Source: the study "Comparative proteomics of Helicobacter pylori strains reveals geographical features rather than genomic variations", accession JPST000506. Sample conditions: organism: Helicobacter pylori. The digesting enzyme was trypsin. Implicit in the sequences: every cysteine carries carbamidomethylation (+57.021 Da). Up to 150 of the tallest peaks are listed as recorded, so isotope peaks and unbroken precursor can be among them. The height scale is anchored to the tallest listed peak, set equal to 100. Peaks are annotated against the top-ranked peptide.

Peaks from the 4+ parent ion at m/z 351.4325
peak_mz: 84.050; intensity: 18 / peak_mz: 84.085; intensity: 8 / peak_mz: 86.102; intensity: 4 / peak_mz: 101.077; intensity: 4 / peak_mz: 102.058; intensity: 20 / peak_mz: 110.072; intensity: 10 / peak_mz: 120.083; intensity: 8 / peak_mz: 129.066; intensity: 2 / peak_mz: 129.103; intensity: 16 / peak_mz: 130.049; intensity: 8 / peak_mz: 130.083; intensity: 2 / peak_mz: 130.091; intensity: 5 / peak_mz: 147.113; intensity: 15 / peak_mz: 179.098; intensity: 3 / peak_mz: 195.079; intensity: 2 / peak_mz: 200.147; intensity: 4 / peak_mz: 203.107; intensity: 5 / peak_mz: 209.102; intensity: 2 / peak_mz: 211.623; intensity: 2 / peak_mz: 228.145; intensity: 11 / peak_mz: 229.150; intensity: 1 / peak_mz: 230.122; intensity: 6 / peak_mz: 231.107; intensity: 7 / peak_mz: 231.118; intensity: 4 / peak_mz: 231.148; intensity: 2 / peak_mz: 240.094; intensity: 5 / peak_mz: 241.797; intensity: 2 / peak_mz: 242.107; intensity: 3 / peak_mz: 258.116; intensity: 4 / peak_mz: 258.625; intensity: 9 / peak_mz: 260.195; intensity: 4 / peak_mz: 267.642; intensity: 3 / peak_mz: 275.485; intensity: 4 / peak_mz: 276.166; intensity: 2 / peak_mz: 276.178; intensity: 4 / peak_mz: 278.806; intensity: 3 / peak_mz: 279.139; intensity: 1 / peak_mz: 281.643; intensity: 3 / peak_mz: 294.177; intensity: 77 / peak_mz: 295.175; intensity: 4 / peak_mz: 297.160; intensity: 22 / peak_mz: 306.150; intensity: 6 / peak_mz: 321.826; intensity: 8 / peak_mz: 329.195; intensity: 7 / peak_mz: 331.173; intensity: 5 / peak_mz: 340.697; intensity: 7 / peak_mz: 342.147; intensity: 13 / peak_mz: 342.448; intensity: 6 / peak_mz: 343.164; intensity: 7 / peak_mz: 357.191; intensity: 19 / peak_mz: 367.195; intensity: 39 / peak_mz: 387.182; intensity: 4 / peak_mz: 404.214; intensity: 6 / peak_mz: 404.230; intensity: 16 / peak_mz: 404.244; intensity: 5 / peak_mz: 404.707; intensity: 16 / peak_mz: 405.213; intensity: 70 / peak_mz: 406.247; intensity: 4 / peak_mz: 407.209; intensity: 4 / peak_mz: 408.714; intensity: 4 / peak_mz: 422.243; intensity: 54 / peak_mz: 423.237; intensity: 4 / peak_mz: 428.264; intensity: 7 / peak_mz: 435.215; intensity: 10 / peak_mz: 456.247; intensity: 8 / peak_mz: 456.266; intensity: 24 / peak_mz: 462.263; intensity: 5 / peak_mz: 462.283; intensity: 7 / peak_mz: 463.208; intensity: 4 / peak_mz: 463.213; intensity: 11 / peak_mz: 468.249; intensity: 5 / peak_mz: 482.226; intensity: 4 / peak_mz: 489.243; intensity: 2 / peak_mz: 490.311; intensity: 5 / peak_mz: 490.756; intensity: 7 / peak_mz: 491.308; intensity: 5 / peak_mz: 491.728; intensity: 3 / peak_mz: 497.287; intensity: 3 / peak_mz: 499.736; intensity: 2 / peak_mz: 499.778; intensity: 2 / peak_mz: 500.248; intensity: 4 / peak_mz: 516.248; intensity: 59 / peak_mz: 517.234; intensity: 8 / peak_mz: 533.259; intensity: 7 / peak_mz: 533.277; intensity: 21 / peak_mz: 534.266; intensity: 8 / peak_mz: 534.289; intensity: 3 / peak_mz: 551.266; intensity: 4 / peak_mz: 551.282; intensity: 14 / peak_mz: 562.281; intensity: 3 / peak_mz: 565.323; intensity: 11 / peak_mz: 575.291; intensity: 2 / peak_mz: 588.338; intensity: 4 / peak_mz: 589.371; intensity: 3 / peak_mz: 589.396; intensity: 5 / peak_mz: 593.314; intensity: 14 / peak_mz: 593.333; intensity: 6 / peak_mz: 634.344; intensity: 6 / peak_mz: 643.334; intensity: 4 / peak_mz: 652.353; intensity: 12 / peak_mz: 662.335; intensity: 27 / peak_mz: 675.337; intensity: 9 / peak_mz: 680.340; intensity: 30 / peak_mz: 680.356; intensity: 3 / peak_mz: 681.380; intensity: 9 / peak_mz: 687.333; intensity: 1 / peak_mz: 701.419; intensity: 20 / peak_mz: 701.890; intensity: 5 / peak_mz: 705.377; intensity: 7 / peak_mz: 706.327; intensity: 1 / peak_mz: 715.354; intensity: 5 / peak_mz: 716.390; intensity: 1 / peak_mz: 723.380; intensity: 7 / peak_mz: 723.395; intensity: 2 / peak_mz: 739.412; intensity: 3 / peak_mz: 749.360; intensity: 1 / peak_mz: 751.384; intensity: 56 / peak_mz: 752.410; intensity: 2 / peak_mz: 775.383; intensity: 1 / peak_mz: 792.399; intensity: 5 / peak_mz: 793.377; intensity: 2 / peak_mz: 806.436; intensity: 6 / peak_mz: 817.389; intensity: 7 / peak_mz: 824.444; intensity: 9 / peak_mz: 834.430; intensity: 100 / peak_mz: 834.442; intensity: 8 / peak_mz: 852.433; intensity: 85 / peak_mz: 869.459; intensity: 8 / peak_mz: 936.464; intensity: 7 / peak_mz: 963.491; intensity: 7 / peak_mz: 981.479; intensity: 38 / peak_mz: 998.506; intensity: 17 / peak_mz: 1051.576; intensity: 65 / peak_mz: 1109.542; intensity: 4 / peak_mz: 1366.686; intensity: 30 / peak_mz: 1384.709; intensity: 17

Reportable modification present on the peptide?
The answer is no.

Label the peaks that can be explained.
110.072 immonium H, 120.083 immonium F, 129.103 y1-18, 147.113 y1, 179.098 b3^2, 200.147 a2, 203.107 y3-17^2, 211.623 y3^2, 228.145 b2, 229.150 b2+i, 294.177 y2, 297.160 b5^2, 329.195 a3, 357.191 b3, 367.195 b7-18^2, 404.230 y3-18, 405.213 y3-17, 422.243 y3, 482.226 b9-18^2, 533.277 y4-18, 534.266 y4-17, 551.282 y4, 565.323 a5, 593.314 b5, 652.353 a6, 662.335 b6-18, 680.340 b6, 706.327 y6-17, 723.380 y6, 751.384 b7, 792.399 y7-18, 793.377 y7-17, 834.430 b8-18, 852.433 b8, 981.479 b9, 1109.542 b10

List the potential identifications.
RAEVHSATEQFK (firm)